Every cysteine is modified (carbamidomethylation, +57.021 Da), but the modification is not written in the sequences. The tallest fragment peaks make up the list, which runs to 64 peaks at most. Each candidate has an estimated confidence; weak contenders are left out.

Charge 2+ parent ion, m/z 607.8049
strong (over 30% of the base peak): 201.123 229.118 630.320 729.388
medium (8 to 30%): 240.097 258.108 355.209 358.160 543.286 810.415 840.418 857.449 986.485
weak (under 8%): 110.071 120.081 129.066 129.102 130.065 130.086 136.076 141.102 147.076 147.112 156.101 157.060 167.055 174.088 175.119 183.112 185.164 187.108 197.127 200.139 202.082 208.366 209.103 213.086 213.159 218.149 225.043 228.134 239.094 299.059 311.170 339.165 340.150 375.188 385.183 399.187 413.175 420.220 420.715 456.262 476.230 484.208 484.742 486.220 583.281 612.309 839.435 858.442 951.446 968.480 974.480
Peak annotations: y1+ +K (147.112), y2+ +A (218.149), y3+ +H (355.209), y4+ +T (456.262), y5+ +S (543.286), y6+ +S (630.320), y7+ +V (729.388), y8+ +Q (857.449), y9+ +E (986.485), b2+ +DI (229.118), b3+ +E (358.160), b4+ +Q (486.220), y1-H2O+ (129.102), y1-NH3+ (130.086), y2-H2O+ (200.139), y6-H2O+ (612.309), y8-H2O+ (839.435), y8-NH3+ (840.418), y8-H2O++ (420.220), y8-NH3++ (420.715), y9-H2O+ (968.480), y9-H2O++ (484.742), b3-H2O+ (340.150), a2+ (201.123), int. VS (187.108), int. HA (209.103), int. QV (228.134), int. EQ-H2O (240.097), int. EQ (258.108), int. VSST (375.188), int. SSTH (413.175), immonium H (110.071)
Peptide matches:
#1 DIEQVSSTHAK | 99%
Mods: none
Formula: C50H83N15O20
Calculated monoisotopic mass: 1213.5939 Da
Mass error: +1.1 ppm
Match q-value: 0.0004
Measured neutral mass: 1213.595 Da
Cleavage: one end was not made by the enzyme
Stretches of unproven order: D1-I2

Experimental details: Digestion was done with trypsin. MS instrument: Q Exactive | fragmentation: HCD.